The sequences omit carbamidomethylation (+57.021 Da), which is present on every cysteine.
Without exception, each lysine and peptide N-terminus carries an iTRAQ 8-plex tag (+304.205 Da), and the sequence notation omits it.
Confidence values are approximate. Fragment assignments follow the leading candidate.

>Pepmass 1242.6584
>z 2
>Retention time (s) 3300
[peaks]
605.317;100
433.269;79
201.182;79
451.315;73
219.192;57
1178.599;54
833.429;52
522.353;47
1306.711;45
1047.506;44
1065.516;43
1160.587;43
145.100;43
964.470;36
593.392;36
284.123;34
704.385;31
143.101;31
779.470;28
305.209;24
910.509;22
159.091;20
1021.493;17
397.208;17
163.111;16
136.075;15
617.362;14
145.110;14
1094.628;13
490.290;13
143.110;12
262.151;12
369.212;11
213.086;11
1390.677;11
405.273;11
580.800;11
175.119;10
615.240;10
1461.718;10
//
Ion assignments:
451.315 → y1+
522.353 → y2+
593.392 → y3+
779.470 → y4+
910.509 → y5+
1094.628 → y7+
1306.711 → y9+
433.269 → b1+
490.290 → b2+
605.317 → b3+
704.385 → b4+
833.429 → b5+
964.470 → b6+
1065.516 → b7+
1178.599 → b8+
1390.677 → b10+
1461.718 → b11+
1047.506 → b7-H2O+
1160.587 → b8-H2O+
405.273 → a1+
213.086 → PD internal
284.123 → PDA internal
397.208 → IPDA internal
159.091 → Imm-W
305.209 → whole tag
Matches: {"QGDVEMTIPDAIMWAAK": "very high, 99%"}
Modifications: only the fixed ones
Chemical formula: C96[13C]14H178N26[15N]2O32S2
Theoretical neutral mass: 2483.3014 Da
Backbone bonds with an ion: 15 of 16
Source protein: Receptor expression-enhancing protein (C7M84_005694, A0A423TGZ0)
Protein positions: 11-27
Organism: Penaeus vannamei
Neutral mass: 2483.302 Da
Residues the ladder does not order: P9-D10

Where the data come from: The sample material stems from Penaeus vannamei. Conditions of this sample: material: hepatopancreas; treatment: white spot syndrome virus infection; time: 12 h post infection. Digested with trypsin. Acquired on Q Exactive HF.